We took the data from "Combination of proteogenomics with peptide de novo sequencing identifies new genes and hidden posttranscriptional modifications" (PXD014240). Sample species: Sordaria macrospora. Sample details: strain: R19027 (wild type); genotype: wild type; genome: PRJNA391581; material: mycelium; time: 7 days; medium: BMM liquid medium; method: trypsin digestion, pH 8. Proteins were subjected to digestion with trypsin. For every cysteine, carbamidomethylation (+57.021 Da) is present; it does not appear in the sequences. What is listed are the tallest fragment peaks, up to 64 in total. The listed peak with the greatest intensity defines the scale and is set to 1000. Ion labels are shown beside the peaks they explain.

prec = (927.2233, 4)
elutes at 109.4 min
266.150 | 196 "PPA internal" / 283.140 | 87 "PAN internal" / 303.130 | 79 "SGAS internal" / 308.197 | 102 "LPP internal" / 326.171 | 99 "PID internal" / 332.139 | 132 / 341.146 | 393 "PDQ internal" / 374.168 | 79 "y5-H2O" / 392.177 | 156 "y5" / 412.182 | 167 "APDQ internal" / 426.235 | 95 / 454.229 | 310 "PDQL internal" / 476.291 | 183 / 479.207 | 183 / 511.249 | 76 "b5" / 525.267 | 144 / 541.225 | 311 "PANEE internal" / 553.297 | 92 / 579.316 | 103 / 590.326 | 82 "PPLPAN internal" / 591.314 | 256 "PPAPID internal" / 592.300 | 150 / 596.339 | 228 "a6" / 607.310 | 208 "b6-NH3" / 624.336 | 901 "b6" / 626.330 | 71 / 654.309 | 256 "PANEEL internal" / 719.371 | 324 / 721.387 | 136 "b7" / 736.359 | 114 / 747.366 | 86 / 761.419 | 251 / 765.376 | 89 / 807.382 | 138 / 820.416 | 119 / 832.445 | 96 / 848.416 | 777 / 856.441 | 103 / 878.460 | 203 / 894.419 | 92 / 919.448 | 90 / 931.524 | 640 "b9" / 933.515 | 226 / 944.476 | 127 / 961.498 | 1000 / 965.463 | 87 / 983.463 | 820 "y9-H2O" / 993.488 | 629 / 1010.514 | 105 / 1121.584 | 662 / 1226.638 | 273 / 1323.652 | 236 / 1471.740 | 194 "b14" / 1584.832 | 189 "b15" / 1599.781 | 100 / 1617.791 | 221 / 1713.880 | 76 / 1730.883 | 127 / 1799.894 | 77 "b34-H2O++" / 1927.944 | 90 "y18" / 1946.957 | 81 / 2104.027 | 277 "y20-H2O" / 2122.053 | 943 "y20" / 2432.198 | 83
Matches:
#1 VAPDQLPPLPANEELPPAPIDSSIDKW[Oxidation]FFISGASA - 35%
#2 none of these - 65%
Neutral mass: 3704.864 Da